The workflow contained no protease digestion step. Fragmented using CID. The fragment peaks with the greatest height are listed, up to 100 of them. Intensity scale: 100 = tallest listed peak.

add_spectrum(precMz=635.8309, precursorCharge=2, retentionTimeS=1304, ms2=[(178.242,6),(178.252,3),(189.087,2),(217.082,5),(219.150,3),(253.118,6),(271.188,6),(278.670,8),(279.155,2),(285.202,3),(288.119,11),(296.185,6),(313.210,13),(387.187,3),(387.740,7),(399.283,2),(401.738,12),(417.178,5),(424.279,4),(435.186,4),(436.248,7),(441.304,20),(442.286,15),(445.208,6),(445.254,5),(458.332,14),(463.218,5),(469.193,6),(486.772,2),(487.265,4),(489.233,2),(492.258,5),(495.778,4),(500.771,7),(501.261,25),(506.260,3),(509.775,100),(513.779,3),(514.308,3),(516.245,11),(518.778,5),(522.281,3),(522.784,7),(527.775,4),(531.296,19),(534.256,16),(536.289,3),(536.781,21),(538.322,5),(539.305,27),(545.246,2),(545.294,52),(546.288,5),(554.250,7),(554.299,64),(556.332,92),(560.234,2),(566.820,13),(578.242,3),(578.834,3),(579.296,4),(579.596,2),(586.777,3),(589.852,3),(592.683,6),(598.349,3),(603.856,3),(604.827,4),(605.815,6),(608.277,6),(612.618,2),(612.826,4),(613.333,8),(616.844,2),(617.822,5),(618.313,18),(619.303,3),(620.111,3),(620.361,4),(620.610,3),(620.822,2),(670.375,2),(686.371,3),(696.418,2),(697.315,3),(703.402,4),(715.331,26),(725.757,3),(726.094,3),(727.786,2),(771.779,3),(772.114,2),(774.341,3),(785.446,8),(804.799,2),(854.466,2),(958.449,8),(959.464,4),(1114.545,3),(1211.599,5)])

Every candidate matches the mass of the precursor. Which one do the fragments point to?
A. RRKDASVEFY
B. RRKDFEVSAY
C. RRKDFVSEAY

Answer: C

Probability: 99%
Peak assignments: 189.087 -> internal SE-CO, 217.082 -> internal SE, 253.118 -> y2, 285.202 -> internal RK, 288.119 -> internal SEA, 296.185 -> b2-NH3, 313.210 -> b2, 387.187 -> internal VSEA, 401.738 -> b6^2, 424.279 -> b3-NH3, 436.248 -> b7-H2O^2, 441.304 -> b3, 445.254 -> b7^2, 463.218 -> internal FVSE, 469.193 -> y4, 500.771 -> b8-H2O^2, 501.261 -> b8-NH3^2, 509.775 -> b8^2, 536.289 -> b9-H2O^2, 536.781 -> b9-NH3^2, 538.322 -> b4-H2O, 539.305 -> b4-NH3, 545.294 -> b9^2, 556.332 -> b4, 686.371 -> b5-NH3, 697.315 -> y6-H2O, 703.402 -> b5, 715.331 -> y6, 785.446 -> b6-NH3, 958.449 -> y8, 1114.545 -> y9